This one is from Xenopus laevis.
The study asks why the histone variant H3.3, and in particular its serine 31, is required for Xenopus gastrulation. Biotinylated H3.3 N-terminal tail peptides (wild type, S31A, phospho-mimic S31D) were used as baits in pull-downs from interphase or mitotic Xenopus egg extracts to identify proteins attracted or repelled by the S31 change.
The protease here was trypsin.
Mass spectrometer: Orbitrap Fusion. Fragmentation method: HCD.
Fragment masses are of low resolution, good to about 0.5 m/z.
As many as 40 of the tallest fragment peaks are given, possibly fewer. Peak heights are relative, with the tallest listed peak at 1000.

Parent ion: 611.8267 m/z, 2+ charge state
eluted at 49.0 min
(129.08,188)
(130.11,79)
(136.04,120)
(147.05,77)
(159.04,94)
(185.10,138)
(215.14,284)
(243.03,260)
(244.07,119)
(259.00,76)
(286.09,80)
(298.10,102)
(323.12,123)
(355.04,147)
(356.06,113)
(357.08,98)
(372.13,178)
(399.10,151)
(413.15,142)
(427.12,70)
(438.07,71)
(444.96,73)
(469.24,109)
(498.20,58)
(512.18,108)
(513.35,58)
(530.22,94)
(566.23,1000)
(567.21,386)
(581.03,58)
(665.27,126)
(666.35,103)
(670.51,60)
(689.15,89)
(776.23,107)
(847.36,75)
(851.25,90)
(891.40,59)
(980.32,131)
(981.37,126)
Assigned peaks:
ion	m/z
y1 +K	147.05
y2 +P	244.07
y4 +PQ	469.24
y5 +P	566.23
y6 +V	665.27
y8 +EW	980.32
b2 +IE	243.03
y1-H2O	129.08
a2	215.14
a4	530.22
y3-NH3 or b3-NH3	355.04
b3 or y3	372.13
b7 or y7	851.25
immonium W	159.04
y5 13C	567.21
Hits:
1. IEEWVPPQPK	0.99
PTMs: none
Elemental formula: C58H87N13O16
Mass error: -0.4 ppm
Explained intensity: 58%
Bonds covered: 6 of 9
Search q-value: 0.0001
Protein match: NADH dehydrogenase [ubiquinone] 1 alpha subcomplex subunit 12 (XELAEV_18021220mg, A0A974DAY5)
Measured neutral mass: 1221.639 Da